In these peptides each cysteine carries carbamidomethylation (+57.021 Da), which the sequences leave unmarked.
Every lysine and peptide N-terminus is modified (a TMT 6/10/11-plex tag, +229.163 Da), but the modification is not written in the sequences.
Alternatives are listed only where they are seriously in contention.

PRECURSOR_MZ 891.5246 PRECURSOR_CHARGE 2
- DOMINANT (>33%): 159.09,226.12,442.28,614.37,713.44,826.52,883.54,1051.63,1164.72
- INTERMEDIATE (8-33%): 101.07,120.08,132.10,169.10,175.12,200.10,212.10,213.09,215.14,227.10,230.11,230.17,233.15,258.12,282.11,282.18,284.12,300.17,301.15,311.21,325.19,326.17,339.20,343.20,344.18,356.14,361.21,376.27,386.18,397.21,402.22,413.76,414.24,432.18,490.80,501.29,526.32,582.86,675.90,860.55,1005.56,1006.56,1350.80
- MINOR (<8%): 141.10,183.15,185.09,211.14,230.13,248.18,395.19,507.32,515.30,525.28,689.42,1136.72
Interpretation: GDVLVLGPALWAQTL
Probability correct: 0.99
PTMs: only the fixed ones
Theoretical neutral mass: 1781.0290 Da
Explained intensity: 69%
Bonds covered: 12 of 14
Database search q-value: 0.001
Peaks accounted for: 101.07 = Q immonium, 132.10 = y1, 141.10 = int. PA-CO, 159.09 = W immonium, 169.10 = int. PA, 200.10 = int. AQ, 212.10 = int. QT-H2O, 215.14 = y2-H2O, 226.12 = int. GPA, 230.11 = int. QT, 230.13 = int. WA-CO, 230.17 = cleaved tag, 233.15 = y2, 258.12 = int. WA, 282.18 = int. PAL, 300.17 = int. LW, 301.15 = int. AQT, 339.20 = int. LGPA, 343.20 = y3-H2O, 344.18 = y3-NH3, 361.21 = y3, 386.18 = int. WAQ, 402.22 = b2, 414.24 = y4-H2O, 501.29 = b3, 614.37 = b4, 713.44 = b5, 826.52 = b6, 883.54 = b7, 1051.63 = b9, 1136.72 = a10, 1164.72 = b10, 1350.80 = b11

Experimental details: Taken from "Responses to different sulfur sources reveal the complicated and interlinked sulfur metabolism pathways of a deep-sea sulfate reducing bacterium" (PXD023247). Sampled organism(s): Oceanidesulfovibrio marinus. Conditions of this sample: run type: fraction series; strain: CS1; material: cells. The protease here was trypsin. Fragmentation: HCD; instrument: Q Exactive Plus.